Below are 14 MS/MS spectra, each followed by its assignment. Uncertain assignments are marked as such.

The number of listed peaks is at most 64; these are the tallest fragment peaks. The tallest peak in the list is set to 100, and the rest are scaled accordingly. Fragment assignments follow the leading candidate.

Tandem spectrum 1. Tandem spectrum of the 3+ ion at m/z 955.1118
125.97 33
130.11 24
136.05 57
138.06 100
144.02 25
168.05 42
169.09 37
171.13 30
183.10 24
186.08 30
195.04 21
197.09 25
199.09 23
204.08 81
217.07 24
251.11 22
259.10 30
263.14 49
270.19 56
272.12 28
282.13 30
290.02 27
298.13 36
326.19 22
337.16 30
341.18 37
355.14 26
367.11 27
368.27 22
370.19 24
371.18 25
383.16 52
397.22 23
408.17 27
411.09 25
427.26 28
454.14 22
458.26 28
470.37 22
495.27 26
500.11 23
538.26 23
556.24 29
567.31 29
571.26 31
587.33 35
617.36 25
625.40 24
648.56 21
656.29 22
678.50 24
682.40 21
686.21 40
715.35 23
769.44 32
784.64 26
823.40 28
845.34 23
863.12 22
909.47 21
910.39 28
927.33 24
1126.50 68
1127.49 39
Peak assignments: no assignments
Leading candidate: unidentified

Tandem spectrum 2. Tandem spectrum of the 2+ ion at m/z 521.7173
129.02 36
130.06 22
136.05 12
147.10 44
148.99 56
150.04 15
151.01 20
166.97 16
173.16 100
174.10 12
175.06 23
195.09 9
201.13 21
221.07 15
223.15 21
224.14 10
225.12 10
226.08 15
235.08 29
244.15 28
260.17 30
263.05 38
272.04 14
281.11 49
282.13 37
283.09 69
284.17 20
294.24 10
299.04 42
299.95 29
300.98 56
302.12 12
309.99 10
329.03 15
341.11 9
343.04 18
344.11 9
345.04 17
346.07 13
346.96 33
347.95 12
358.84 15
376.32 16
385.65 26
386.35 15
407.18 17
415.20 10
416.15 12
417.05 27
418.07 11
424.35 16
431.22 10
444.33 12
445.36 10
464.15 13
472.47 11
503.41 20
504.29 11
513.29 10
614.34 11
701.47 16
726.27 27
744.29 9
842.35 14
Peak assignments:
m/z 147.10: y1 +K
m/z 244.15: y2 +P
m/z 346.96: y3 +C
m/z 444.33: y4 +P
m/z 842.35: y8
m/z 201.13: b2 +SL
m/z 129.02: y1-H2O
m/z 226.08: y2-H2O
m/z 744.29: y8-H3PO4
m/z 407.18: b4-H2O
m/z 173.16: a2
Leading candidate: SLS(+79.97)GSSPCPK (0.40); alternatively SLSGSS(+79.97)PCPK (0.30); alternatively SLSGS(+79.97)SPCPK (0.25)
The site of the modification is ambiguous.
Organism: Mus musculus

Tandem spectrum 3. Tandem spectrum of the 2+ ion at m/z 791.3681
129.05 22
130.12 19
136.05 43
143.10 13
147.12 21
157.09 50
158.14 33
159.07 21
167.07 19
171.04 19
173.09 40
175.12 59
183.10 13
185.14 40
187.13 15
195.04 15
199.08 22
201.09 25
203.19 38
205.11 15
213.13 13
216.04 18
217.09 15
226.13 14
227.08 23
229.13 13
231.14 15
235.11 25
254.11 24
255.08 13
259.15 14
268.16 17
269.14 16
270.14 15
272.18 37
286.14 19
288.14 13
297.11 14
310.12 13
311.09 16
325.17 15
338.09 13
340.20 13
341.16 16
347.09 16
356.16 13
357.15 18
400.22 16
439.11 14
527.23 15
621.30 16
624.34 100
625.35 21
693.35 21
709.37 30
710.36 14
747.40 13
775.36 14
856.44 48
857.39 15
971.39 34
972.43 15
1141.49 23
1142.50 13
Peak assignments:
m/z 175.12: y1 +R
m/z 527.23: y5
m/z 624.34: y6 +P
m/z 185.14: b2 +AL
m/z 400.22: b5 +SAG
m/z 693.35: y7-H3PO4
m/z 856.44: y8-H3PO4
m/z 971.39: y9-H3PO4
m/z 167.07: b2-H2O
m/z 254.11: b3-H2O
m/z 157.09: a2 or y1-H2O
m/z 272.18: y2 or b3
m/z 325.17: b4-H2O or y3-H2O
m/z 1141.49: y11-H3PO4 or b12-H3PO4
m/z 136.05: Imm-Y
m/z 625.35: y6 iso1
m/z 857.39: y8-H3PO4 iso1
m/z 972.43: y9-H3PO4 iso1
Leading candidate: ALSAGLDYS(+79.97)PPSAPR (0.98)
Calculated mass: 1580.7236 Da
Organism: Mus musculus

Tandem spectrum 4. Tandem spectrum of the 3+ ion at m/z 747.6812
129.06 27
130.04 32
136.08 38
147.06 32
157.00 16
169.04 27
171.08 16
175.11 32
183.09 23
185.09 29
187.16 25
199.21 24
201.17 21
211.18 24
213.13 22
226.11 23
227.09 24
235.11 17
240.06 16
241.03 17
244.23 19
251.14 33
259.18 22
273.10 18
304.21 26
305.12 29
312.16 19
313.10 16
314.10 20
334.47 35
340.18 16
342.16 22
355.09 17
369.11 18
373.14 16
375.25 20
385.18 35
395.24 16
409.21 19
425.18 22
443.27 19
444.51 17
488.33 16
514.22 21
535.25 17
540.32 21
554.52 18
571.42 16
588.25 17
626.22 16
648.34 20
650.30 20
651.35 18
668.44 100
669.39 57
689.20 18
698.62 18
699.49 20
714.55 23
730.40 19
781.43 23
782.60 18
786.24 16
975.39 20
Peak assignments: no assignments
Leading candidate: none found

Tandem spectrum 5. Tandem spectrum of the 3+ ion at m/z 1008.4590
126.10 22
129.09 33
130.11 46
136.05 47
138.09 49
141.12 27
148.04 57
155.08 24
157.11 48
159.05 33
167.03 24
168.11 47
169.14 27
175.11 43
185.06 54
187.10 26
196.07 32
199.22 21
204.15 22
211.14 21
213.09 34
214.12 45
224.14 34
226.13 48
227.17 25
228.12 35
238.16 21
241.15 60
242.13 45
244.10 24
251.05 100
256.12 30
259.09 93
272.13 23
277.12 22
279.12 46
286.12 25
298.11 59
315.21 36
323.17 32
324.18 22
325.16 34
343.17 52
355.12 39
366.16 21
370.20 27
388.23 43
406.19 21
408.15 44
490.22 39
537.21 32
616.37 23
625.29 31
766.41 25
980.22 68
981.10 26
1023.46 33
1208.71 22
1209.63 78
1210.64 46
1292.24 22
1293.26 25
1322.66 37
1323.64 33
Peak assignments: no assignments
Leading candidate: unknown

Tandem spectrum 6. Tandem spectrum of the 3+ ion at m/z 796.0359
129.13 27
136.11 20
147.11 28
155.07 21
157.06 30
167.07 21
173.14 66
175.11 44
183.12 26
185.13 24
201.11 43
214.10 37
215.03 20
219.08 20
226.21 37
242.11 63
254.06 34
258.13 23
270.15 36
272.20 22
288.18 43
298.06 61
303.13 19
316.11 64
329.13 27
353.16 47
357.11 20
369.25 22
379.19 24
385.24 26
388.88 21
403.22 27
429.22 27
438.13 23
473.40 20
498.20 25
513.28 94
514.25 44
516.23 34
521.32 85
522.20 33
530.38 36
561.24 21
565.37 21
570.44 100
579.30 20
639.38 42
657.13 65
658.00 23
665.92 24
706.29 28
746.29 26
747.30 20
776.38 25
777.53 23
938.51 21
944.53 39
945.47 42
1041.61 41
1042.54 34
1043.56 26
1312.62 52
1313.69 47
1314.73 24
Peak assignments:
m/z 175.11: y1 +R
m/z 288.18: y2 +L
m/z 513.28: y4 +PQ
m/z 369.25: y6++ +GS(+79.97)
m/z 945.47: y8 +AH
m/z 473.40: y8++
m/z 1042.54: y9 +P
m/z 570.44: y10++ +P
m/z 201.11: b2 +EA
m/z 316.11: b3 +D
m/z 157.06: y1-H2O
m/z 270.15: y2-H2O
m/z 639.38: y6-H3PO4
m/z 776.38: y7-H3PO4
m/z 388.88: y7-H3PO4++
m/z 944.53: y9-H3PO4
m/z 1041.61: y10-H3PO4
m/z 521.32: y10-H3PO4++
m/z 183.12: b2-H2O
m/z 516.23: b5-H2O
m/z 173.14: a2
m/z 657.13: y12++ or y13-H3PO4++
m/z 706.29: a7 or y13++
m/z 1043.56: y9 iso1
Leading candidate: EADMSSIQIPSSPPAHGS(+79.97)PQLR isolated at M+1 (0.99)
Calculated mass: 2384.0832 Da
Organism: Mus musculus

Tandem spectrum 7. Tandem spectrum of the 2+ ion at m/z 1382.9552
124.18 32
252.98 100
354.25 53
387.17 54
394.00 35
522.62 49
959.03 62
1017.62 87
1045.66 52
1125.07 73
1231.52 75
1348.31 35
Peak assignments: no assignments
Leading candidate: not identified

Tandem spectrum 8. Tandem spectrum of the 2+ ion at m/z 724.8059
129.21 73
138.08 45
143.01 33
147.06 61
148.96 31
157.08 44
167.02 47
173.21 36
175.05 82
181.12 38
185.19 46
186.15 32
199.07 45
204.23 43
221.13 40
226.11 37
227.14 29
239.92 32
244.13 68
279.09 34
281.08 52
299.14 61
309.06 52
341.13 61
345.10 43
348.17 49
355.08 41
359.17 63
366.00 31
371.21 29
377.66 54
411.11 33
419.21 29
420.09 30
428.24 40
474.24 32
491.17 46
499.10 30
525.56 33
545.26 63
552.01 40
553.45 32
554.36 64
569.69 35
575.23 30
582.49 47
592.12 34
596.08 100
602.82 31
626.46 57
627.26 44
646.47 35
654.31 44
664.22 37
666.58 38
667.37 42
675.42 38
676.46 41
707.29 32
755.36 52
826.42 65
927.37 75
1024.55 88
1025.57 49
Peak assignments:
m/z 175.05: y1 +R
m/z 491.17: y4 +NSD
m/z 654.31: y5 +Y
m/z 755.36: y6 +T
m/z 826.42: y7 +A
m/z 927.37: y8 +T
m/z 1024.55: y9 +P
m/z 143.01: b2 +AA
m/z 244.13: b3 +T
m/z 157.08: y1-H2O
m/z 226.11: b3-H2O
m/z 1025.57: y9 iso1
Leading candidate: AATT(+79.97)PTATYNSDR (0.95)
Calculated mass: 1447.5981 Da
Organism: Mus musculus

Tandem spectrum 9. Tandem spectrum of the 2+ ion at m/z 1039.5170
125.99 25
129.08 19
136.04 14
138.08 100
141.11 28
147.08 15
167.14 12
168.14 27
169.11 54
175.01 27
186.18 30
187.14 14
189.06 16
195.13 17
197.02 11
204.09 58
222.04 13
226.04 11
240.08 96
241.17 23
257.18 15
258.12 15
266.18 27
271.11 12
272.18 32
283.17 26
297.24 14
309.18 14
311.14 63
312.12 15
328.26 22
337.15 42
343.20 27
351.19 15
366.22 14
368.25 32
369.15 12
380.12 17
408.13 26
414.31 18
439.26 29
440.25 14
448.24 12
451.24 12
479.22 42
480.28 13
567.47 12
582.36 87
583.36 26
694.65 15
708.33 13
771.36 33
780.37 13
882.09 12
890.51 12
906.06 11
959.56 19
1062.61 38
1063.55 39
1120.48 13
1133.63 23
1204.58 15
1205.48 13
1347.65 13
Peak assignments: no assignments
Leading candidate: not identified

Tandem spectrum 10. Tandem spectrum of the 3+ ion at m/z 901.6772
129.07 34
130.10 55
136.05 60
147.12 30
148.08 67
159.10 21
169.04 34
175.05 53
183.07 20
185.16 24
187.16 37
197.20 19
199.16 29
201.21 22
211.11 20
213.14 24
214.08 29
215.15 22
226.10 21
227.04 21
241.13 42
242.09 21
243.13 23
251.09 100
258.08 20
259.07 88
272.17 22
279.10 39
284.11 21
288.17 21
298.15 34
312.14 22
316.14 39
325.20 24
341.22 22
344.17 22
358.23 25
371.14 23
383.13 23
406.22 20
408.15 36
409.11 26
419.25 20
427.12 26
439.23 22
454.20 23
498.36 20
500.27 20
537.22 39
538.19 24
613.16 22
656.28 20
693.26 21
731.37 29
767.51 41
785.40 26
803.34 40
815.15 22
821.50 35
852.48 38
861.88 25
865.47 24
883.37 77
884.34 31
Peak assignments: no assignments
Leading candidate: not identified

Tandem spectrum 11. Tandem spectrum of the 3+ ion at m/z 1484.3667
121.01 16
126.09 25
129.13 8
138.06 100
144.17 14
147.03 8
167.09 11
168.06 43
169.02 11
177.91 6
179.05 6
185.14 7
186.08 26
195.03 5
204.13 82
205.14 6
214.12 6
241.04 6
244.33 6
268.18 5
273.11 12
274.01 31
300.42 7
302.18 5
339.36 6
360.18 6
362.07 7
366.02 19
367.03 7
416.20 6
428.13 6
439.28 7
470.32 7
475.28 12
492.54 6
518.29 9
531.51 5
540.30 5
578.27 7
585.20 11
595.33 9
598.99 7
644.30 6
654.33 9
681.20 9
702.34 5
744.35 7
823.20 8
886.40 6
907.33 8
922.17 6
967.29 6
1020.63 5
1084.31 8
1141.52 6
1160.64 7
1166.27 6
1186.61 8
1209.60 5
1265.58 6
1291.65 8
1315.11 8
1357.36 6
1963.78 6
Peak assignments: no assignments
Leading candidate: unassigned

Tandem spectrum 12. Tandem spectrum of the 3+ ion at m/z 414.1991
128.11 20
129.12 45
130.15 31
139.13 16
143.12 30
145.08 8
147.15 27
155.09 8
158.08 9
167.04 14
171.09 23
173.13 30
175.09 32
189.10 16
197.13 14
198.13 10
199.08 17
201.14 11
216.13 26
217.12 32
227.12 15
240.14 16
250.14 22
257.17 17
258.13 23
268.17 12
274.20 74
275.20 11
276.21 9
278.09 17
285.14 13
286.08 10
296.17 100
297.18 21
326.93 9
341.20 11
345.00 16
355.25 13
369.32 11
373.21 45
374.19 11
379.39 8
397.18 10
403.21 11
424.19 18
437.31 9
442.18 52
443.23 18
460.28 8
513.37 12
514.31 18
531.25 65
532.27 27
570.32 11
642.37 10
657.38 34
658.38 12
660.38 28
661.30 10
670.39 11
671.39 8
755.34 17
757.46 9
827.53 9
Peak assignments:
m/z 147.15: y1 +K
m/z 460.28: y4 +SPE
m/z 755.34: y6 +S(+79.97)K
m/z 201.14: b2 +VT
m/z 129.12: y1-H2O
m/z 827.53: y8-H3PO4
m/z 173.13: a2
m/z 355.25: y3-H2O or b4-H2O
m/z 373.21: y3 or b4
Leading candidate: VTDGIS(+79.97)KSPEK (0.35); alternatively VTDGISKS(+79.97)PEK (0.35); alternatively VT(+79.97)DGISKSPEK (0.30)
The site of the modification is ambiguous.
Organism: Mus musculus

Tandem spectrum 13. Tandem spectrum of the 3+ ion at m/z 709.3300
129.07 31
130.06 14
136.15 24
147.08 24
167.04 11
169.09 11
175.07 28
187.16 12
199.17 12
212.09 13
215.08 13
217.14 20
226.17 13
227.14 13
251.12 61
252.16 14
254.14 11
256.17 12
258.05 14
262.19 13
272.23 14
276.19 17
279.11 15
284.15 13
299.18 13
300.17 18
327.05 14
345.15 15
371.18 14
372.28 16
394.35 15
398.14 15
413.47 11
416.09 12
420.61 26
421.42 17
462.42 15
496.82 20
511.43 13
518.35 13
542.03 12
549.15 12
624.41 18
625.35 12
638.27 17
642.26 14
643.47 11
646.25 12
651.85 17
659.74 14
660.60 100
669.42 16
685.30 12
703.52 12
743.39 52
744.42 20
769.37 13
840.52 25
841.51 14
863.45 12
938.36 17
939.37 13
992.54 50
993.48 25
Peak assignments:
m/z 175.07: y1 +R
m/z 276.19: y2 +T
m/z 518.35: y4 +QN
m/z 646.25: y5 +Q
m/z 743.39: y6 +P
m/z 840.52: y7 +P
m/z 129.07: b2 +AG
m/z 345.15: b4 +TD
m/z 416.09: b5 +A
m/z 642.26: b7 +LL
m/z 212.09: b3-H2O
m/z 398.14: b5-H2O
m/z 372.28: y6++ or y3-H2O
m/z 703.52: parent-H2O+++
m/z 744.42: y6 iso1
m/z 841.51: y7 iso1
Leading candidate: AGTDALLSTSTST(+79.97)PPQQNTR (0.40); alternatively AGTDALLSTSTS(+79.97)TPPQQNTR (0.20); alternatively AGTDALLSTS(+79.97)TSTPPQQNTR (0.15); alternatively AGTDALLSTST(+79.97)STPPQQNTR (0.10); alternatively another sequence or form (0.15)
The site of the modification is ambiguous.
Organism: Mus musculus

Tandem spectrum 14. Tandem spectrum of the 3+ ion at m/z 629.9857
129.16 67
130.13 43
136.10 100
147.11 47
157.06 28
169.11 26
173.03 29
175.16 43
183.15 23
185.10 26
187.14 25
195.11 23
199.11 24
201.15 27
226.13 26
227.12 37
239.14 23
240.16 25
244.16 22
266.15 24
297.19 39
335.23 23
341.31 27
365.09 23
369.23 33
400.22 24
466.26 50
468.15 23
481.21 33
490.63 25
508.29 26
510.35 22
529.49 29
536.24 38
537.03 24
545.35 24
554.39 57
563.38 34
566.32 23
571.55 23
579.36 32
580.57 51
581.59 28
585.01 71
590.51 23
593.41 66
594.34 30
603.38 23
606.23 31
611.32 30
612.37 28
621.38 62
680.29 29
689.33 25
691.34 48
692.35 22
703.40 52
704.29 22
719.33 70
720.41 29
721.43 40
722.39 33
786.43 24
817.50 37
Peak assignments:
m/z 147.11: y1 +K
m/z 335.23: y3 +ST
m/z 703.40: y7
m/z 536.24: y11++
m/z 585.01: y12++ +P
m/z 606.23: b6
m/z 719.33: b7 +I
m/z 297.19: b3-H3PO4
m/z 226.13: b5-H3PO4++
m/z 508.29: b6-H3PO4
m/z 621.38: b7-H3PO4
m/z 129.16: a1
m/z 704.29: y7 iso1
Leading candidate: RAS(+79.97)GPGIPPAAEPSALSTK isolated at M+1 (0.99)
Calculated mass: 1885.9299 Da
Organism: Mus musculus

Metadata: The biological material was derived from Mus musculus. The instrument used was Orbitrap Fusion Lumos. Fragment masses are of low resolution, good to about 0.5 m/z.